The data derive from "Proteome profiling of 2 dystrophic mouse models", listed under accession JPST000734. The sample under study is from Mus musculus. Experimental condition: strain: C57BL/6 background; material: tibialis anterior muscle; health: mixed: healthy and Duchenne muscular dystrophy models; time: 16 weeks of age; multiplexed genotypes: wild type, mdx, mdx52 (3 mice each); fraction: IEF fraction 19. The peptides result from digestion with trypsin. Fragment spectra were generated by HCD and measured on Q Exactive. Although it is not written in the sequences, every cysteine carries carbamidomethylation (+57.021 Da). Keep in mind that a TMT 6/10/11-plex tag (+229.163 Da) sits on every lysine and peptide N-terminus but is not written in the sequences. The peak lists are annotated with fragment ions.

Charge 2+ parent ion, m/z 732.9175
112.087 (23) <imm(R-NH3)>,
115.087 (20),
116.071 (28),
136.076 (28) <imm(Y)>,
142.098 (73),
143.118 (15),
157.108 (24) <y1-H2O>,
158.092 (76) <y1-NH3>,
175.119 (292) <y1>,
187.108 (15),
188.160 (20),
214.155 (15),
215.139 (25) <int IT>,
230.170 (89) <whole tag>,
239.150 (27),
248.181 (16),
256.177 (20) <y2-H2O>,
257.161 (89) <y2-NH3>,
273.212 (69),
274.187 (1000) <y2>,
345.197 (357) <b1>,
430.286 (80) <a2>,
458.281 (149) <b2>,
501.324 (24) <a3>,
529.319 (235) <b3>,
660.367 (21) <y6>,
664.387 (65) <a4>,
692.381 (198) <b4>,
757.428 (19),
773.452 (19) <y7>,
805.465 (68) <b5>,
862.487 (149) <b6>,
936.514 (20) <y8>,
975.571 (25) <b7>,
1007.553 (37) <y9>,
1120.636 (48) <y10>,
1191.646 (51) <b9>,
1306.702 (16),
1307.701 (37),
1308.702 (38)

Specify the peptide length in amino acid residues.
Number of residues: 11.

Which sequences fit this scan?
#1 DIAYLGITDVR, probability 99%

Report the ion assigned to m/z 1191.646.
You are looking at b9 at m/z 1191.646, which corresponds to the first 9 residues (DIAYLGITD), charge 1+.

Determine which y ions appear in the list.
y1, y2, y6, y7, y8, y9 and y10.

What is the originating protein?
Mannose-binding protein C (Mbl2, P41317), residues 176 to 186.